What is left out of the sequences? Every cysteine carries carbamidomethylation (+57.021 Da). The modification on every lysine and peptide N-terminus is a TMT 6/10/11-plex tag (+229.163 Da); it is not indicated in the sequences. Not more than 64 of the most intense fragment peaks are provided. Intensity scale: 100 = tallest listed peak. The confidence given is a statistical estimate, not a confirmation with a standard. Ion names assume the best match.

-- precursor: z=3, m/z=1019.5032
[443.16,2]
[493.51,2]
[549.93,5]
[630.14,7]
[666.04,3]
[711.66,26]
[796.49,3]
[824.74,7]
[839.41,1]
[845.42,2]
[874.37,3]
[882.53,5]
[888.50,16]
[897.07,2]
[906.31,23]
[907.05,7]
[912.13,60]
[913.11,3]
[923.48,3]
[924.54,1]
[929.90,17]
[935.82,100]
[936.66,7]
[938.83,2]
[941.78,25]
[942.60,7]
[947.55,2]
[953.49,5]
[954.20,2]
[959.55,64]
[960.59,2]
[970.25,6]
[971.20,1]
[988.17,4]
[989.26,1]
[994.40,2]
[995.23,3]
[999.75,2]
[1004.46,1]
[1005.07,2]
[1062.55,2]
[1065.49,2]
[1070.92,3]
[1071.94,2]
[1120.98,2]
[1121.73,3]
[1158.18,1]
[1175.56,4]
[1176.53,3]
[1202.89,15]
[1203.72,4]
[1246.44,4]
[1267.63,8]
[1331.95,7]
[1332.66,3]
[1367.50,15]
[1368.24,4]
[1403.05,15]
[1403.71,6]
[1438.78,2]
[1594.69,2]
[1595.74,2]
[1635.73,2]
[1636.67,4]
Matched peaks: 1175.56 is y11, 1246.44 is y12, 1635.73 is y15, 493.51 is b5 2+, 549.93 is b6 2+, 711.66 is b8 2+, 906.31 is b11 2+, 941.78 is b12 2+, 970.25 is b13 2+, 1202.89 is b17 2+, 1331.95 is b19 2+, 1367.50 is b20 2+, 1403.05 is b21 2+, 1176.53 is y11 isotope
Sequences that fit:
1) KSPLTICYPEYAGSNTYEEAAAY (0.99)
Theoretical neutral mass: 3055.4890 Da; Precursor mass error: -0.4 ppm; Cleavages seen: 10 of 22; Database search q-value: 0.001; From protein: Guanine nucleotide-binding protein G(i) subunit alpha-1 (GNAI1, P63096); Position in protein: 280-302; Protein's organism: Homo sapiens; Observed mass: 3055.488 Da; Order not shown by the fragments: K1-T5, C7-Y8, P9-Y11, S14-Y17, A22-Y23

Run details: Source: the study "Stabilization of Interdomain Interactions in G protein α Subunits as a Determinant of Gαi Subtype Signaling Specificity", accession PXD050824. The biological source of the sample is Homo sapiens. The peptides result from digestion with trypsin. MS2 spectra: CID, acquired on Orbitrap Fusion. Fragment tolerance: 0.5 m/z.